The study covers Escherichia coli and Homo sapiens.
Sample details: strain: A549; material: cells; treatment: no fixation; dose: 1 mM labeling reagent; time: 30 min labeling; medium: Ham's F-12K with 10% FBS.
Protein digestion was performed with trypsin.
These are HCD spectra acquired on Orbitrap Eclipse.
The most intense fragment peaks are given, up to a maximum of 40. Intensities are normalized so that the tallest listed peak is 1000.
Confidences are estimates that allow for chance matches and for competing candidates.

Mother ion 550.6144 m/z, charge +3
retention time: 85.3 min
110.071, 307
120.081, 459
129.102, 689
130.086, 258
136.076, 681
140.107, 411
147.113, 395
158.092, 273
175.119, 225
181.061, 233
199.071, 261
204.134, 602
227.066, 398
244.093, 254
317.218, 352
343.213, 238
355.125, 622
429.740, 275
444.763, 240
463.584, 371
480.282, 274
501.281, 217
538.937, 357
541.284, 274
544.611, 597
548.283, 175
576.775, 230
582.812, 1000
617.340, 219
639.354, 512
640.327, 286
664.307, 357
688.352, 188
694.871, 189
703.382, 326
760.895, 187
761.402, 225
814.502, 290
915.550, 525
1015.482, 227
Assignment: EDQIYRIDHYLGK
Confidence in the match: firm, 99%
Modifications: none
Monoisotopic mass: 1648.8209 Da
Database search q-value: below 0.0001
Protein match: Glucose-6-phosphate 1-dehydrogenase (G6PD, P11413)
Residues: 193-205
Measured neutral mass: 1648.821 Da
Residues the ladder does not order: R6-D8
Annotation:
immonium H	110.071
y1-H2O	129.102
y1-NH3	130.086
immonium Y	136.076
y1	147.113
y2	204.134
b2-H2O	227.066
int(DQ)	244.093
y3	317.218
b3-H2O	355.125
y4	480.282
y8++	501.281
prec-H2O+++	544.611
int(YRID)	548.283
b9-H2O++	576.775
y9++	582.812
y5	617.340
y10++	639.354
y11-NH3++	694.871
y11++	703.382
y12++	760.895
y12++ isotope	761.402
b8-H2O	1015.482